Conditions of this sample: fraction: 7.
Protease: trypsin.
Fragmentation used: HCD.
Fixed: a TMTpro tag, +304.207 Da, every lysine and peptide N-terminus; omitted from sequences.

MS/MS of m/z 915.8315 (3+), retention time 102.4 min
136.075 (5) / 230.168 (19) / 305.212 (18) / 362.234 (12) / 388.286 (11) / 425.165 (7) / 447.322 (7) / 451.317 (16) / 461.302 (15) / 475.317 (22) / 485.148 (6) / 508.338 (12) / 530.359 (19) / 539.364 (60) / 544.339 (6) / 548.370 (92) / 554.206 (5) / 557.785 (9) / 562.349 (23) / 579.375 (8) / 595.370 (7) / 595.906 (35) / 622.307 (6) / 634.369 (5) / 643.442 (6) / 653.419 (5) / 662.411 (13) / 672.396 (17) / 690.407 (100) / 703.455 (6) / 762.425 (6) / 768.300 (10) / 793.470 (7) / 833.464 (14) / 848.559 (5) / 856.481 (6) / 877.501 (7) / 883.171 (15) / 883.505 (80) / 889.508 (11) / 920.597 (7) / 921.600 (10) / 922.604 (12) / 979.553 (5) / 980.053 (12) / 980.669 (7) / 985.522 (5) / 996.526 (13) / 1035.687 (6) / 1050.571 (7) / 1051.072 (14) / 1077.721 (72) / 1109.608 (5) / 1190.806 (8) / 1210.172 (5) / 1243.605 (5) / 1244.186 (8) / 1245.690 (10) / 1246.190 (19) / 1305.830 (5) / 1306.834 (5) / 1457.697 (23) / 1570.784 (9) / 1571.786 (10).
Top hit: GLSQPS(+79.97)EEEVDIPKPK
Estimated confidence: high
Mods: phosphorylation on S6
Chemical formula: C100[13C]21H201N22[15N]6O40P
Calculated mass: 2744.4819 Da
Backbone bonds with an ion: 10 of 15
Neutral mass: 2744.473 Da
Order not fixed by the main ion series: P5-V10
Assignments:
136.075 (5) = ? / 230.168 (19) = ? / 305.212 (18) = tag ion / 362.234 (12) = b1 / 388.286 (11) = ? / 425.165 (7) = ? / 447.322 (7) = a2 / 451.317 (16) = y1 / 461.302 (15) = ? / 475.317 (22) = b2 / 485.148 (6) = ? / 508.338 (12) = ? / 530.359 (19) = y2-H2O / 539.364 (60) = y4^2 / 544.339 (6) = b3-H2O / 548.370 (92) = y2 / 554.206 (5) = ? / 557.785 (9) = ? / 562.349 (23) = b3 / 579.375 (8) = ? / 595.370 (7) = ? / 595.906 (35) = y5^2 / 622.307 (6) = ? / 634.369 (5) = ? / 643.442 (6) = internal IPK / 653.419 (5) = y6^2 / 662.411 (13) = a4 / 672.396 (17) = b4-H2O / 690.407 (100) = b4 / 703.455 (6) = ? / 762.425 (6) = ? / 768.300 (10) = ? / 793.470 (7) = ? / 833.464 (14) = ? / 848.559 (5) = ? / 856.481 (6) = b6-H3PO4 / 877.501 (7) = ? / 883.171 (15) = parent-H3PO4^3 / 883.505 (80) = ? / 889.508 (11) = ? / 920.597 (7) = ? / 921.600 (10) = ? / 922.604 (12) = ? / 979.553 (5) = y12-H3PO4^2 / 980.053 (12) = ? / 980.669 (7) = y3 / 985.522 (5) = b7-H3PO4 / 996.526 (13) = ? / 1035.687 (6) = ? / 1050.571 (7) = b14-H3PO4^2 / 1051.072 (14) = b14-H3PO4^2 iso1 / 1077.721 (72) = y4 / 1109.608 (5) = ? / 1190.806 (8) = y5 / 1210.172 (5) = ? / 1243.605 (5) = b9-H3PO4 / 1244.186 (8) = ? / 1245.690 (10) = ? / 1246.190 (19) = ? / 1305.830 (5) = y6 / 1306.834 (5) = y6 iso1 / 1457.697 (23) = b11-H3PO4 / 1570.784 (9) = b12-H3PO4 / 1571.786 (10) = b12-H3PO4 iso1.